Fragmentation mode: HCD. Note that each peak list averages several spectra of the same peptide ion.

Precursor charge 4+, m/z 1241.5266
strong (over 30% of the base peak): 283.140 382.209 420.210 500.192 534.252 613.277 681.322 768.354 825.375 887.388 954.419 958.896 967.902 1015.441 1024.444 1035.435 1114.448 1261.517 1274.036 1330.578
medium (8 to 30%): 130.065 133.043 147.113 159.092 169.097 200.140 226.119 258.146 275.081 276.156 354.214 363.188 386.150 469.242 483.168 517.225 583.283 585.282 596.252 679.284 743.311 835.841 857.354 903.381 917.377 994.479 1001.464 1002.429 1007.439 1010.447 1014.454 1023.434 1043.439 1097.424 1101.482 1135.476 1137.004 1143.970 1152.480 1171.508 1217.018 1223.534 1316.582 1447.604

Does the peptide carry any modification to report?
Yes. Reportable: carbamidomethylation on C3, carbamidomethylation on C8, carbamidomethylation on C13, carbamidomethylation on C22, carbamidomethylation on C31 and carbamidomethylation on C35.

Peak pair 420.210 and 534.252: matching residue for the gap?
A residue mass of 114.043, that of asparagine (N), matches the observed gap of 114.042.

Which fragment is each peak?
147.113 (y1 +K) | 276.156 (y2 +E) | 363.188 (y3 +S) | 420.210 (y4 +G) | 534.252 (y5 +N) | 681.322 (y6 +F) | 768.354 (y7 +S) | 825.375 (y8 +G) | 954.419 (y9 +E) | 1114.448 (y10 +C[Carbamidomethyl]) | 1261.517 (y11 +F) | 1447.604 (y12 +W) | 1152.480 (y20 2+) | 679.284 (b6) | 1035.435 (b9 +PC[Carbamidomethyl]V) | 1316.582 (b12 +PPS) | 835.841 (b15 2+ +C[Carbamidomethyl]HG) | 917.377 (b16 2+ +Y) | 967.902 (b17 2+ +T) | 1024.444 (b18 2+ +L) | 1101.482 (b20 2+ +PG) | 1137.004 (b21 2+ +A) | 1217.018 (b22 2+ +C[Carbamidomethyl]) | 1274.036 (b23 2+ +N) | 1330.578 (b24 2+ +I) | 887.388 (b24 3+) | 1014.454 (b28 3+) | 258.146 (y2-H2O) | 517.225 (y5-NH3) | 1097.424 (y10-NH3) | 1143.970 (y20-NH3 2+) | 958.896 (b17-H2O 2+) | 1015.441 (b18-H2O 2+) | 1007.439 (a9) | 169.097 (internal-PA) | 226.119 (internal-PGA) | 275.081 (internal-C[Carbamidomethyl]N) | 283.140 (internal-PAN) | 382.209 (internal-PANV) | 386.150 (internal-PGAC[Carbamidomethyl]) | 469.242 (internal-PANVS) | 500.192 (internal-PGAC[Carbamidomethyl]N) | 583.283 (internal-PANVSN) | 613.277 (internal-PGAC[Carbamidomethyl]NI) | 133.043 (immonium C(cam)) | 159.092 (immonium W)

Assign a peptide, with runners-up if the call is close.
{"TSC[Carbamidomethyl]SSRPC[Carbamidomethyl]VPPSC[Carbamidomethyl]HGYTLPGAC[Carbamidomethyl]NIPANVSNC[Carbamidomethyl]NWFC[Carbamidomethyl]EGSFNGSEK": 0.99}

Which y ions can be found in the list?
y1, y2, y3, y4, y5, y6, y7, y8, y9, y10, y11, y12 and y20.